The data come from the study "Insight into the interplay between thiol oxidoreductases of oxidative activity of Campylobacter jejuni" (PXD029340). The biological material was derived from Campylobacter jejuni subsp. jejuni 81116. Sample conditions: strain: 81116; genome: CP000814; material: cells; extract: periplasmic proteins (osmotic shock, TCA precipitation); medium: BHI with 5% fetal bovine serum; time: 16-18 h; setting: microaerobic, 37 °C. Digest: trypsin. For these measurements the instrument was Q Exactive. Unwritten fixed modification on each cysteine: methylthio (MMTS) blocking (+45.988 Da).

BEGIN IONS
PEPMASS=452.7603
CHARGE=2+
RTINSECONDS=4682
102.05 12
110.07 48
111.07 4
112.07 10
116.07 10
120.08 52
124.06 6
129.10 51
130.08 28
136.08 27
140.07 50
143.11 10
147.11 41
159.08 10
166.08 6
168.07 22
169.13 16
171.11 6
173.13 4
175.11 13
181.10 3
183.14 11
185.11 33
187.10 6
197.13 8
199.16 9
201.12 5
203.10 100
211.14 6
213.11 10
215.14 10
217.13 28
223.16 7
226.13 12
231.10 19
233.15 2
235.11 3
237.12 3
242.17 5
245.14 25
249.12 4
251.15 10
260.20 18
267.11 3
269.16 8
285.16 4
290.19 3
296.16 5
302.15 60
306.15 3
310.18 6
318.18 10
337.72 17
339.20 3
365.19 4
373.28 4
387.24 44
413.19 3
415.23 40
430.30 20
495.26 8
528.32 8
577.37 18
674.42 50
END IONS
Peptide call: TEPFGIIK (99%)
Elemental formula: C43H69N9O12
Precursor error: -0.6 ppm
Explained intensity: 39%
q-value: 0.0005
Stretches of unproven order: T1-E2, I7-K8
Ion assignments: 203.10 a2+; 302.15 int(PFG); 120.08 immonium F; 674.42 y6+; 415.23 int(PFGI); 430.30 y4+; 231.10 b2+; 577.37 y5+; 260.20 y2+; 337.72 y6++; 102.05 immonium E; 318.18 int(FGI); 528.32 int(PFGII); 373.28 y3+